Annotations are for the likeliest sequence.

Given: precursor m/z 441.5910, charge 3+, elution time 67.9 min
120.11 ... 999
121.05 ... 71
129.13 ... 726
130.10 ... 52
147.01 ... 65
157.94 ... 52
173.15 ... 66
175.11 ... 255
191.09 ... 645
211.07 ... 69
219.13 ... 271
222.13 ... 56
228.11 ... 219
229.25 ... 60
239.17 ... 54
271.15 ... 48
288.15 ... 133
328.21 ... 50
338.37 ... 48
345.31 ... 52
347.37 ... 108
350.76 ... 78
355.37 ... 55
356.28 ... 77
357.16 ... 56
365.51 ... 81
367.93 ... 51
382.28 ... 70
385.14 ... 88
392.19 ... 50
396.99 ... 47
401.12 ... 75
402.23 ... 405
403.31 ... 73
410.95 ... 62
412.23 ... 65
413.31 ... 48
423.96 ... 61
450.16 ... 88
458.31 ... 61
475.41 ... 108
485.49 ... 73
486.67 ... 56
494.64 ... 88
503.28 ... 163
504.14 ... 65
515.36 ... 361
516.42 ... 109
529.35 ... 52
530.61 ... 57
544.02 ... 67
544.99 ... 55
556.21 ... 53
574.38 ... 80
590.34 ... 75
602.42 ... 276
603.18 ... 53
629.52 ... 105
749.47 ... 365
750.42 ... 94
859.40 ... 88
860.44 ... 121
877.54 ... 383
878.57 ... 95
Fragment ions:
175.11,y1
402.23,y3
515.36,y4
602.42,y5
749.47,y6
877.54,y7
503.28,y8^2
219.13,b2
574.38,b5
271.15,y2-NH3
385.14,y3-NH3
860.44,y7-NH3
191.09,a2
288.15,y2 or b5^2
120.11,F immonium
403.31,y3 isotope
516.42,y4 isotope
750.42,y6 isotope
878.57,y7 isotope
Match: AFVKQFSLNLR
Match probability: 99%
Modified residues: none | Molecular formula: C62H99N17O15 | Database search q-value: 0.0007 | Observed mass: 1321.751 Da | Order taken from the database: A1-F2, N9-L10

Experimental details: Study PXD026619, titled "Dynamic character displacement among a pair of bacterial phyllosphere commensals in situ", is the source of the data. The study's record names Rhizobium sp. Leaf68 and Sphingomonas sp. Leaf257. Proteolytic enzyme: trypsin. Tandem mass spectra were obtained on Orbitrap Fusion by means of HCD fragmentation. Fragment m/z values are accurate only to about 0.5.